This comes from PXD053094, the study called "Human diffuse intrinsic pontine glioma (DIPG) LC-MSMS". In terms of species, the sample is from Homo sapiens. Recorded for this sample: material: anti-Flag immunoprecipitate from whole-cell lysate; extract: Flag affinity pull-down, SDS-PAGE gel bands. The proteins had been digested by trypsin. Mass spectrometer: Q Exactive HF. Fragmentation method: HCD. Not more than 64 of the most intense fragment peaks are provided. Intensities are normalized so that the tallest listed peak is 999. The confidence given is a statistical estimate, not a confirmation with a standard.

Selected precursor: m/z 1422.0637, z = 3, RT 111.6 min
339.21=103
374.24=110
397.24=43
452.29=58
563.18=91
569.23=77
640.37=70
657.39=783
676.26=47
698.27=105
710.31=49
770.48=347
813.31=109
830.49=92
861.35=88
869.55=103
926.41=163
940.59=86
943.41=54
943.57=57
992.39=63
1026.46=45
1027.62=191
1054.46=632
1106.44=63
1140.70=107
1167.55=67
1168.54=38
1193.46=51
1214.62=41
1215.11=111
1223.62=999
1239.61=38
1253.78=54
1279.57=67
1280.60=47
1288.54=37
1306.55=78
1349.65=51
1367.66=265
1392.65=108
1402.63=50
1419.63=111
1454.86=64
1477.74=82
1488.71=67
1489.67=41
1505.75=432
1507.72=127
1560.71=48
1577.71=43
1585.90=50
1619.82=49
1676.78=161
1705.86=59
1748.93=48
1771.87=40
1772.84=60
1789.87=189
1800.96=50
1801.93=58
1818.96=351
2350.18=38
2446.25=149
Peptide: SLLPADC[Trioxidation]QIHLQPQLIPPNMEEYMNSLLSAVLPSVLNK
Confidence: 0.35
Peak annotations:
1223.62: y(22)^2
657.39: y(6)
1818.96: b(16)
770.48: y(7)
1367.66: b(12)
1027.62: y(10)
2446.25: y(22)
1215.11: y(22)-NH3^2
374.24: y(3)
1140.70: y(11)
339.21: internal LQP
869.55: y(8)
563.18: internal PADC[Trioxidation]Q
940.59: y(9)
640.37: y(6)-NH3
1454.86: y(14)
1705.86: b(15)
1801.93: b(16)-NH3
452.29: internal PQLI
1253.78: y(12)
1349.65: b(12)-H2O
1585.90: y(15)
1800.96: b(16)-H2O
676.26: internal PADC[Trioxidation]QI
397.24: internal VLPS
1214.62: y(22)-H2O^2
1239.61: b(11)